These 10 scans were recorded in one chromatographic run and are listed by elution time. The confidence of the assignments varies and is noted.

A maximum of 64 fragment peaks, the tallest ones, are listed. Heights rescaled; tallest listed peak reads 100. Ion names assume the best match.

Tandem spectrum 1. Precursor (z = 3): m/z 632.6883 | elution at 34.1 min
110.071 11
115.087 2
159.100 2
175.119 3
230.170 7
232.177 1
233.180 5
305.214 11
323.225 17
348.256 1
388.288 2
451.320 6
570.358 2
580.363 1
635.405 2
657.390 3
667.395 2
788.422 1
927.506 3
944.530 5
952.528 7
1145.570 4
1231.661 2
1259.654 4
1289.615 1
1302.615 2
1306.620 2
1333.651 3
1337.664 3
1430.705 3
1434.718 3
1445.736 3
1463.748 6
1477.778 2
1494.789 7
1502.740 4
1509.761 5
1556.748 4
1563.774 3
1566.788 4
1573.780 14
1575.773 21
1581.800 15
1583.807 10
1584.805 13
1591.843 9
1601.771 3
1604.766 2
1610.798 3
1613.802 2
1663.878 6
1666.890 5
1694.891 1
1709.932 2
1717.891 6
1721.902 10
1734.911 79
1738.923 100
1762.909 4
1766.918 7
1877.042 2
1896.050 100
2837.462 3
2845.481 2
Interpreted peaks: 451.320 -> y1, 580.363 -> y2, 667.395 -> y3, 952.528 -> y6, 1494.789 -> y11, 570.358 -> b3, 657.390 -> b4, 788.422 -> b5, 944.530 -> b6, 1445.736 -> b11, 927.506 -> b6-NH3, 1896.050 -> p, 305.214 -> tag ion
Best match: (+304.21)-PPASMRPSTSEK(+304.21) (high, 90%)
Modifications: a TMTpro tag on the N-terminus and a TMTpro tag on K12
Bonds covered: 8 of 11
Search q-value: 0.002
From protein: Ankyrin-3 (Ank3, O70511)
Observed mass: 1895.043 Da

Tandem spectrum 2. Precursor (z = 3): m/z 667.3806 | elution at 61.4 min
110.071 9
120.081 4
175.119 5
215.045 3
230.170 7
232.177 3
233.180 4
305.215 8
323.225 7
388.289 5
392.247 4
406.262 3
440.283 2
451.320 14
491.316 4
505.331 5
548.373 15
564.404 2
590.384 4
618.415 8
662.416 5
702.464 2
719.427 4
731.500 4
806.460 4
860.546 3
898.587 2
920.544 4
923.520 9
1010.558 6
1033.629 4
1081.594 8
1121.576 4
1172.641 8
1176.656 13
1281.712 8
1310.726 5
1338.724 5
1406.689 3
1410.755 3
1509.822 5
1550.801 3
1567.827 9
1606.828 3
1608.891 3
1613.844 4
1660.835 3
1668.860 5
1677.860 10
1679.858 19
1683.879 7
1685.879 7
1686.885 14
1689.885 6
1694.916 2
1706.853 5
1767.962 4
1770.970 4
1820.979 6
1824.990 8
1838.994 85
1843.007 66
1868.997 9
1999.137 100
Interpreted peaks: no assignments
Best match: none found
Observed mass: 1999.120 Da

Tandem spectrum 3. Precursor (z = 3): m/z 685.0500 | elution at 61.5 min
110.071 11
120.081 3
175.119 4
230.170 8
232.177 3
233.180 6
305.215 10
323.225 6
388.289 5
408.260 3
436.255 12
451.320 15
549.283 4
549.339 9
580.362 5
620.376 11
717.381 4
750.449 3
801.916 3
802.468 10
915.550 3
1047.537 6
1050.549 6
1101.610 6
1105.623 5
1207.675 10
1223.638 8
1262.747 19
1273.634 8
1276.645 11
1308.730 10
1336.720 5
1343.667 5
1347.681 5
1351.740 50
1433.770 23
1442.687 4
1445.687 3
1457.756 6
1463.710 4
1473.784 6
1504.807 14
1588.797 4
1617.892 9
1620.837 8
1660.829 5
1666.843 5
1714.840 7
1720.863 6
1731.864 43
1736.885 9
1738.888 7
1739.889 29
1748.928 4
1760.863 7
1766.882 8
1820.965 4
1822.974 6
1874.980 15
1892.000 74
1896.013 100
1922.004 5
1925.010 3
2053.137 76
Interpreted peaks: 451.320 -> y1, 580.362 -> y2, 1433.770 -> y10, 717.381 -> y10^2, 1504.807 -> y11, 1617.892 -> y12, 436.255 -> b1, 549.339 -> b2, 620.376 -> b3, 1223.638 -> b9, 1336.720 -> b10, 1473.784 -> b11, 801.916 -> b12^2, 408.260 -> a1, 1308.730 -> a10, 2053.137 -> p, 110.071 -> immonium H, 305.215 -> tag ion
Best match: (+304.21)-MLAPEGALNIHEK(+304.21), carrying a sodium ion in place of a proton (+21.982 Da) at an undetermined site (high, 90%)
From protein: Phosphatidylinositol transfer protein alpha isoform (Pitpna, P16446)
Observed mass: 2052.128 Da

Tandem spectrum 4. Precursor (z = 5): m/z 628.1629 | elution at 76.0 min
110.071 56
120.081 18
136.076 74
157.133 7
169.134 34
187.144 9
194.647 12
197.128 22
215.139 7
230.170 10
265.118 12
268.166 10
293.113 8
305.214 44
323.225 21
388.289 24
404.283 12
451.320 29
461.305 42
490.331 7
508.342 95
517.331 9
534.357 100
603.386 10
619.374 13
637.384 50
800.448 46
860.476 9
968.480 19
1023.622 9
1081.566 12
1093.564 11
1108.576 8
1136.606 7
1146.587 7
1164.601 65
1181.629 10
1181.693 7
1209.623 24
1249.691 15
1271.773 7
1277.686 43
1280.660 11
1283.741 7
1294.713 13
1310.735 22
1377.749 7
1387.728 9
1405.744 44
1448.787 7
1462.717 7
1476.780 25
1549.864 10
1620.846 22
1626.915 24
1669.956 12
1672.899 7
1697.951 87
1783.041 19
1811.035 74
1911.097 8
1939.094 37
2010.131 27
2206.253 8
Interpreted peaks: 451.320 -> y1, 508.342 -> y2, 637.384 -> y3, 800.448 -> y4, 534.357 -> b2, 1271.773 -> b9, 1626.915 -> b12, 1697.951 -> b13, 1811.035 -> b14, 1939.094 -> b15, 2010.131 -> b16, 490.331 -> y2-H2O, 619.374 -> y3-H2O, 517.331 -> b2-NH3, 2206.253 -> b18-H2O, 1669.956 -> a13, 1783.041 -> a14, 1911.097 -> a15, 169.134 -> int PV-CO, 187.144 -> int LT-CO, 197.128 -> int PV, 215.139 -> int LT, 265.118 -> int YE-CO, 293.113 -> int YE, 136.076 -> immonium Y, 305.214 -> tag ion
Best match: TK(+304.21)PVTGNLRPEEALQALTIYEGK(+304.21) (very high, 99%)
Modifications: a TMTpro tag on K2 and a TMTpro tag on K23
Bonds covered: 11 of 22
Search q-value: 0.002
Observed mass: 3135.778 Da

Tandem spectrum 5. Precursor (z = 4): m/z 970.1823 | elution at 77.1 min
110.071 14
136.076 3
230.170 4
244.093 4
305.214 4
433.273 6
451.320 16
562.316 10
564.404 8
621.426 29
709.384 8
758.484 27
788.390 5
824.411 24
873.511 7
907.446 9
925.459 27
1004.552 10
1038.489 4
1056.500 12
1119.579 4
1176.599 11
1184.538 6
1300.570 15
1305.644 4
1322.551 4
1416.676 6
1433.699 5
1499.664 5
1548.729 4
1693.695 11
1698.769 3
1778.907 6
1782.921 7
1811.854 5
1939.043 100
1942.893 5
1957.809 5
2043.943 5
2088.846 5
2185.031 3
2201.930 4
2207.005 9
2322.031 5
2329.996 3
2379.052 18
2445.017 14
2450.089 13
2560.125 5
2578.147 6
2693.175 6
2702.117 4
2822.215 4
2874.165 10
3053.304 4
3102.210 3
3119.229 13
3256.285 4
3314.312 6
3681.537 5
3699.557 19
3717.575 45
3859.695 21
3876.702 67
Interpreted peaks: 451.320 -> y1, 564.404 -> y2, 621.426 -> y3, 758.484 -> y4, 873.511 -> y5, 1004.552 -> y6, 1119.579 -> y7, 1176.599 -> y8, 1305.644 -> y9, 1433.699 -> y10, 1548.729 -> y11, 2185.031 -> y16, 2322.031 -> y17, 2379.052 -> y18, 2450.089 -> y19, 2578.147 -> y20, 2693.175 -> y21, 2822.215 -> y22, 433.273 -> b1, 562.316 -> b2, 709.384 -> b3, 824.411 -> b4, 925.459 -> b5, 1056.500 -> b6, 1300.570 -> b8, 1499.664 -> b10, 1693.695 -> b12, 1957.809 -> b14, 2088.846 -> b15, 2201.930 -> b16, 2329.996 -> b17, 2445.017 -> b18, 2702.117 -> b20, 2874.165 -> b22, 3314.312 -> b26, 1416.676 -> y10-NH3, 2560.125 -> y20-H2O, 907.446 -> b5-H2O, 1038.489 -> b6-H2O, 3102.210 -> b24-H2O, 244.093 -> int DQ, 110.071 -> immonium H, 136.076 -> immonium Y, 305.214 -> tag ion
Best match: (+304.21)-QEFDTMEDQAGDYTMLQDQEGDMDHGLK(+304.21) + a sodium ion in place of a proton (+21.982 Da) (site open) (high, 90%)
Observed mass: 3876.700 Da

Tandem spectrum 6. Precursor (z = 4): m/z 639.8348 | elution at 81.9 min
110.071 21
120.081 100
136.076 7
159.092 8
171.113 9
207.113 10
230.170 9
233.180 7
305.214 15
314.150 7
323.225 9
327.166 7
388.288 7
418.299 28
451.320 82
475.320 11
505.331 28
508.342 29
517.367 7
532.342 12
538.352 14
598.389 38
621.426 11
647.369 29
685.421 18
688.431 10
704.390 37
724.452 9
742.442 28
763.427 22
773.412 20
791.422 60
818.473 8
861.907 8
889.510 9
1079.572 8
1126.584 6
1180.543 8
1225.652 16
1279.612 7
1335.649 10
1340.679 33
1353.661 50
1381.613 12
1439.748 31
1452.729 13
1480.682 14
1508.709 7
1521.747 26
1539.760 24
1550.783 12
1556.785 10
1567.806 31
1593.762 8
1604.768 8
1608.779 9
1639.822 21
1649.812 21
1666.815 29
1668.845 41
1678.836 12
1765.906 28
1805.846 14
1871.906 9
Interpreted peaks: 451.320 -> y1, 598.389 -> y2, 685.421 -> y3, 742.442 -> y4, 889.510 -> y5, 1340.679 -> y9, 1439.748 -> y10, 1567.806 -> y11, 1668.845 -> y12, 1765.906 -> y13, 418.299 -> b1, 475.320 -> b2, 532.342 -> b3, 647.369 -> b4, 704.390 -> b5, 791.422 -> b6, 1353.661 -> b11, 1452.729 -> b12, 1539.760 -> b13, 1871.906 -> b16, 1550.783 -> y11-NH3, 773.412 -> b6-H2O, 1335.649 -> b11-H2O, 1521.747 -> b13-H2O, 1649.812 -> b14-H2O, 763.427 -> a6, 327.166 -> int PTQ, 120.081 -> immonium F, 305.214 -> tag ion
Best match: (+304.21)-LGGDGSPTQVDVSQFGSFK(+304.21) plus a sodium ion in place of a proton (+21.982 Da), site not determined (high, 90%)
From protein: Microtubule-associated protein 1B (Map1b, P15205)
Observed mass: 2555.310 Da

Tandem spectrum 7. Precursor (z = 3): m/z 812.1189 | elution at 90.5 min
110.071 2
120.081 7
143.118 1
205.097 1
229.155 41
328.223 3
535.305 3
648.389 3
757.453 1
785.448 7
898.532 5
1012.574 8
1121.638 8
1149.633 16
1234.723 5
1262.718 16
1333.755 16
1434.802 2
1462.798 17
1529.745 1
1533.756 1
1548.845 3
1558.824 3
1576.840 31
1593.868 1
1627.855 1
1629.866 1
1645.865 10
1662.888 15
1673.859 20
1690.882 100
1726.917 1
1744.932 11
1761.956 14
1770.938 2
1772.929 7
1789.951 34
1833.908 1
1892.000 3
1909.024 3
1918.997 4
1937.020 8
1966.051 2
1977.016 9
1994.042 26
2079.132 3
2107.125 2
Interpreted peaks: 229.155 -> y2, 328.223 -> y3, 535.305 -> b2, 648.389 -> b3, 785.448 -> b4, 898.532 -> b5, 1012.574 -> b6, 1149.633 -> b7, 1262.718 -> b8, 1333.755 -> b9, 1462.798 -> b10, 1576.840 -> b11, 1690.882 -> b12, 1789.951 -> b13, 1937.020 -> b14, 1994.042 -> b15, 2107.125 -> b16, 1558.824 -> b11-H2O, 1673.859 -> b12-NH3, 1772.929 -> b13-NH3, 1918.997 -> b14-H2O, 1977.016 -> b15-NH3, 757.453 -> a4, 1121.638 -> a7, 1234.723 -> a8, 1434.802 -> a10, 1548.845 -> a11, 1662.888 -> a12, 1761.956 -> a13, 1909.024 -> a14, 1966.051 -> a15, 2079.132 -> a16, 205.097 -> int FG, 110.071 -> immonium H, 120.081 -> immonium F
Best match: (+304.21)-TELHLNHLAENNVFGIVPL (very high, 99%)
Modifications: a TMTpro tag on the N-terminus
Bonds covered: 16 of 18
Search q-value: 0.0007
From protein: Unconventional myosin-XVIIIa (Myo18a, D3ZFD0)
Observed mass: 2433.335 Da

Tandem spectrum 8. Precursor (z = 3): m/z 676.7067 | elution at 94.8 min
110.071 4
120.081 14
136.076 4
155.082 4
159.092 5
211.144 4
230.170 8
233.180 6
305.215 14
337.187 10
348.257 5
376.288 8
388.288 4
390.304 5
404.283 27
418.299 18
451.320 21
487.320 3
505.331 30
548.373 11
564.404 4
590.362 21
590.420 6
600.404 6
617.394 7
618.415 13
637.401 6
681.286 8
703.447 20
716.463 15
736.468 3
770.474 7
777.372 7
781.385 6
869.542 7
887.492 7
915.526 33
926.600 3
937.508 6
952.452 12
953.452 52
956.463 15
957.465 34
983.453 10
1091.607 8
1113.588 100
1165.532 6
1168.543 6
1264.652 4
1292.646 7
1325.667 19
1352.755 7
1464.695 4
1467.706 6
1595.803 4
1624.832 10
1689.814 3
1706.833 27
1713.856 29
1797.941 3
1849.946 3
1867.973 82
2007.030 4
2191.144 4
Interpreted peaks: 451.320 -> y1, 637.401 -> y2, 736.468 -> y3, 1113.588 -> y6, 1325.667 -> y8, 1624.832 -> y10, 404.283 -> b1, 590.362 -> b2, 703.447 -> b3, 915.526 -> b5, 1292.646 -> b8, 376.288 -> a1, 1264.652 -> a8, 159.092 -> immonium W, 305.215 -> tag ion
Best match: (+304.21)-VWIPDPEEVWK(+304.21) + a sodium ion in place of a proton (+21.982 Da) (site open) (high, 90%)
Observed mass: 2027.098 Da

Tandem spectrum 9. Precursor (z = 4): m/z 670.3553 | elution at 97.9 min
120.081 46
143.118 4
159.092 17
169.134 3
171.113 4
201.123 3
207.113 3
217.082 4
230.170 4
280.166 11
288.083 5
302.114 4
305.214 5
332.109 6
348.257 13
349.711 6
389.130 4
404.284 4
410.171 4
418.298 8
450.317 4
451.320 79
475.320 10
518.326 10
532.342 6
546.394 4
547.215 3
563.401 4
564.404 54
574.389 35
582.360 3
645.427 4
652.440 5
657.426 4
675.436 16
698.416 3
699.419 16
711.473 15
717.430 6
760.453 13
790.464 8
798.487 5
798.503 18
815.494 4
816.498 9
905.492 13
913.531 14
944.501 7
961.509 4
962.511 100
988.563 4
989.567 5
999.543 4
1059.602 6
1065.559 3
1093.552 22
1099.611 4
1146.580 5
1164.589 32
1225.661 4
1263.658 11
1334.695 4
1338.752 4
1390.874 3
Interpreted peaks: 451.320 -> y1, 564.404 -> y2, 711.473 -> y3, 798.503 -> y4, 913.531 -> y5, 1099.611 -> y6, 418.298 -> b1, 475.320 -> b2, 574.389 -> b3, 675.436 -> b4, 790.464 -> b5, 905.492 -> b6, 962.511 -> b7, 1093.552 -> b8, 1164.589 -> b9, 1263.658 -> b10, 1334.695 -> b11, 1225.661 -> y8-H2O, 657.426 -> b4-H2O, 944.501 -> b7-H2O, 1146.580 -> b9-H2O, 546.394 -> a3, 1065.559 -> a8, 143.118 -> int AV-CO, 171.113 -> int AV, 201.123 -> int VT, 217.082 -> int TD, 288.083 -> int DDG, 302.114 -> int WD, 332.109 -> int TDD, 389.130 -> int TDDG, 120.081 -> immonium F, 159.092 -> immonium W, 305.214 -> tag ion
Best match: (+304.21)-LGVTDDGMAVATGSWDSFLK(+304.21) (very high, 99%)
Modifications: a TMTpro tag on the N-terminus and a TMTpro tag on K20
Bonds covered: 17 of 19
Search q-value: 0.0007
Observed mass: 2677.392 Da

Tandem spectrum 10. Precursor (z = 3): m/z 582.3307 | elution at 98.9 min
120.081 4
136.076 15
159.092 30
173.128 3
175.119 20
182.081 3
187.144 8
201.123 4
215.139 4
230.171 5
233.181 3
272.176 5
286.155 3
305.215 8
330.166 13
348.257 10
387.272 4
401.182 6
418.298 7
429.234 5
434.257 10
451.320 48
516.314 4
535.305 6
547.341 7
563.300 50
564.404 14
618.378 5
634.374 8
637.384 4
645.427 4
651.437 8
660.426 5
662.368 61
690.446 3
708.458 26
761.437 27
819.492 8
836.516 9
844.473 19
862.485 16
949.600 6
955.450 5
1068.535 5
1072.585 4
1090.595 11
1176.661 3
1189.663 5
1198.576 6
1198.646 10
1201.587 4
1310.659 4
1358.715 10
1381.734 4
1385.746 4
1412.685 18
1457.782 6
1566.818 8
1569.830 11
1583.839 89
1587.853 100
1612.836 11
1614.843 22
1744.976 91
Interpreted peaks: 175.119 -> y1, 387.272 -> y3, 516.314 -> y4, 1198.646 -> y10, 418.298 -> b1, 547.341 -> b2, 660.426 -> b3, 1358.715 -> b9, 1457.782 -> b10, 955.450 -> y8-NH3, 1068.535 -> y9-NH3, 1310.659 -> y11-NH3, 1744.976 -> p, 136.076 -> immonium Y, 305.215 -> tag ion
Best match: (+304.21)-LELLAAYEEVIR, carrying a sodium ion in place of a proton (+21.982 Da) at an undetermined site (low, 40%); alternatively (+304.21)-LELEVAGNFRHR (very low, 30%)
Different peptides fit this precursor.
Observed mass: 1743.970 Da

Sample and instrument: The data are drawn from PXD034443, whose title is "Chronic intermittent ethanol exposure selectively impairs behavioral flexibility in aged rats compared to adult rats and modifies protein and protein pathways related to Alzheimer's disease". Taxonomy: Rattus norvegicus. Experimental condition: material: hippocampus; time: aged (70 weeks old at start); tmt mix: ethanol gavage and water gavage rats; fraction: 6. Digested with trypsin. The instrument used was Q Exactive HF.